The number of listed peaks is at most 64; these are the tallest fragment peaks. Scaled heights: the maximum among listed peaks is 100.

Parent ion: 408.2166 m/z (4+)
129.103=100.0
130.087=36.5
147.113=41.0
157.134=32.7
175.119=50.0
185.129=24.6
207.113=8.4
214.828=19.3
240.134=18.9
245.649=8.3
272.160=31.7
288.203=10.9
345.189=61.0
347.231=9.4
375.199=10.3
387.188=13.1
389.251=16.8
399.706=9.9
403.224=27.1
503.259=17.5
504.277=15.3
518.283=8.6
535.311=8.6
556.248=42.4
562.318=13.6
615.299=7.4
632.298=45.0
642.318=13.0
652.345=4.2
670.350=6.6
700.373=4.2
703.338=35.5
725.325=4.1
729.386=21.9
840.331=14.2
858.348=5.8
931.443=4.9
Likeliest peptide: KEEKEEKPQDTIR (firm, 99%)
Chemical formula: C68H116N20O26 | Calculated mass: 1628.8370 Da | Matched intensity: 18% | Taxon: Mus musculus | Observed mass: 1628.837 Da
Interpreted peaks:
y1	175.119
b2-H2O	240.134
y2	288.203
b3	387.188
y3	389.251
y4	504.277
y6	729.386

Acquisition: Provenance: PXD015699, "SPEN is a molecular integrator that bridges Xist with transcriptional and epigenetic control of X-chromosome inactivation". The analysed material came from Mus musculus. Recorded for this sample: material: nuclear extract; extract: GFP-trap immunoprecipitate. Digestion enzyme: trypsin. Tandem mass spectra were obtained on Q Exactive HF-X by means of HCD fragmentation.